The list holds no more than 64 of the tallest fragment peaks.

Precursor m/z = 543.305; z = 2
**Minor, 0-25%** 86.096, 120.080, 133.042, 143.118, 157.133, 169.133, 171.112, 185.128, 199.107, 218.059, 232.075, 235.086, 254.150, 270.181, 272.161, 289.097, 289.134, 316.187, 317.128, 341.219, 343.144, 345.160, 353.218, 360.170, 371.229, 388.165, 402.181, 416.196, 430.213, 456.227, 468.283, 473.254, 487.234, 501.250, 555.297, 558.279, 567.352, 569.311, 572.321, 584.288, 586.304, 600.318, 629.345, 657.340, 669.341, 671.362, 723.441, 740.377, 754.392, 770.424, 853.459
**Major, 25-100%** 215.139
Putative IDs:
- LAC(+57.02)GVVGLTPV	99%
Formula: C48H84N12O14S | Backbone bonds with an ion: 8 of 10 | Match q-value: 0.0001
Annotation: y2 (215.139), internal C(+57.02)GV (317.128), y3 (316.187), b5 (501.250), a5 (473.254), b7 (657.340), Imm-L/I (86.096), internal AC(+57.02)GV (388.165), b6 (600.318), Imm-C(cam) (133.042), a2 (157.133), b4 (402.181), internal GLT (272.161), internal C(+57.02)GVV (416.196), a7 (629.345), internal VGLT (371.229), internal GL (171.112), a6 (572.321), b9-H2O (853.459), b3 (345.160), b8 (770.424), y5-H2O (468.283), internal AC(+57.02)G (289.097), internal C(+57.02)G (218.059), y6-H2O (567.352), b2 (185.128), internal TP (199.107), internal GL-CO (143.118), internal GLT-H2O (254.150), y8-H2O (723.441), internal VGL (270.181), internal AC(+57.02) (232.075)

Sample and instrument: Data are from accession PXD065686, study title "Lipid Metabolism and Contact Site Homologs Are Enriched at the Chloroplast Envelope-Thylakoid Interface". Biological source: Lathyrus oleraceus. Sample conditions: material: chloroplast membrane fraction; extract: sucrose gradient membrane fraction, in-gel tryptic digest. Cleaved with trypsin. The instrument used was Orbitrap Eclipse.